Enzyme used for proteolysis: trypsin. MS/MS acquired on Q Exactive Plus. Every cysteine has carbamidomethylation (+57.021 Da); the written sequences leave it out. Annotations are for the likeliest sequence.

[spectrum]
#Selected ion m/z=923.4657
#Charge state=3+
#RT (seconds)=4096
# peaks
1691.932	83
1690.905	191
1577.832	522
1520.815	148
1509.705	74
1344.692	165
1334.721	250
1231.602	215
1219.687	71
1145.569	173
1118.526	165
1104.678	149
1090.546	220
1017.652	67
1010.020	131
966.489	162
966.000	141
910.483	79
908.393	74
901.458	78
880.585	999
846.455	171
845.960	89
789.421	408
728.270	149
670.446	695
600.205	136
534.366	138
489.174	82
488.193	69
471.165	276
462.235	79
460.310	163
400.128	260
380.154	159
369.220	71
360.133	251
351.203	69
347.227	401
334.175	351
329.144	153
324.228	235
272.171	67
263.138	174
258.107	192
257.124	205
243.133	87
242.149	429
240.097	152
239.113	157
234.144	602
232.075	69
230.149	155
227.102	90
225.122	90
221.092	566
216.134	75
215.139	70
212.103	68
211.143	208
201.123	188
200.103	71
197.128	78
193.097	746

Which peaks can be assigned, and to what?
234.144 y2 +SK, 347.227 y3 +I, 460.310 y4 +I, 670.446 y6 +PL, 880.585 y8 +PL, 1017.652 y9 +H, 1104.678 y10 +S, 1219.687 y11 +D, 1334.721 y12 +D, 1520.815 y13 +W, 1577.832 y14 +G, 789.421 y14++, 1690.905 y15 +L, 845.960 y15++, 910.483 y16++ +E, 1010.020 y18++ +AQ, 221.092 b2 +GY, 334.175 b3 +I, 462.235 b4 +Q, 216.134 y2-H2O, 966.000 y17-NH3++, 1145.569 y20-NH3++, 193.097 a2, 200.103 int. AQ, 201.123 int. IS, 211.143 int. PL, 215.139 int. EL-CO, 225.122 int. EL-H2O, 232.075 int. CA, 240.097 int. QE-H2O, 242.149 int. IQ, 243.133 int. EL, 257.124 int. QQ, 258.107 int. QE, 324.228 int. LPL, 329.144 int. AQE, 360.133 int. QCA, 488.193 int. QQCA, 489.174 int. CAQE, 534.366 int. PLPLI, 846.455 y15++ isotope

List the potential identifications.
GYIQQCAQELGWDDSHPLPLIISK (0.99)

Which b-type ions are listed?
b2, b3 and b4.

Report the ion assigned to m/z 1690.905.
The peak at m/z 1690.905 belongs to y15, i.e. the last 15 residues (LGWDDSHPLPLIISK), charge 1+.